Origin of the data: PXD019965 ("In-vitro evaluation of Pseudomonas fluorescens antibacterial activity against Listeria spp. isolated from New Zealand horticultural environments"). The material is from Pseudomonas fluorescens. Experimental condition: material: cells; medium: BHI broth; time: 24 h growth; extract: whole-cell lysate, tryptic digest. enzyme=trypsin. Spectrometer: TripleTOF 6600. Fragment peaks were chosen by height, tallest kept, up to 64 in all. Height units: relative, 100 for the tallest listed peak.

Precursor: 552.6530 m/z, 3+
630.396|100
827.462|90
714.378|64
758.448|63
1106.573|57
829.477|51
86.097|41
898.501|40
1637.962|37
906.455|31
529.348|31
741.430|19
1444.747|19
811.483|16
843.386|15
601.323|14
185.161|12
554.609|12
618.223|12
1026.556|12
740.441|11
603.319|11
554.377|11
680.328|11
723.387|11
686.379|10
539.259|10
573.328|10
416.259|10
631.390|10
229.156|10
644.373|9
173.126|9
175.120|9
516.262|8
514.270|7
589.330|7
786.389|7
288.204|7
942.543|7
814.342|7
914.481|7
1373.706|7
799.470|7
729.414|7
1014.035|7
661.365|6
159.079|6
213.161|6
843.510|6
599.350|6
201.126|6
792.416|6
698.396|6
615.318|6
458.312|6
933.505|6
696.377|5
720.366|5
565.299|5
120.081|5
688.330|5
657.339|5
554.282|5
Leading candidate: SLDRELLAQTLQLR
Match confidence: 99%
Modified residues: none
Monoisotopic mass: 1654.9366 Da
Matched intensity: 55%
Backbone bonds with an ion: 9 of 13
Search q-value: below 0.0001
Neutral mass: 1654.937 Da
Order not shown by the fragments: S1-L2, D3-L6
Assigned peaks: [(86.097, "imm L/I"), (173.126, "a2"), (175.120, "y1"), (201.126, "b2"), (288.204, "y2"), (416.259, "y3"), (529.348, "y4"), (630.396, "y5"), (696.377, "b6-H2O"), (714.378, "b6"), (740.441, "y6-H2O"), (741.430, "b13(2+)"), (758.448, "y6"), (799.470, "a7"), (811.483, "y7-H2O"), (827.462, "b7"), (829.477, "y7"), (898.501, "b8"), (1026.556, "b9")]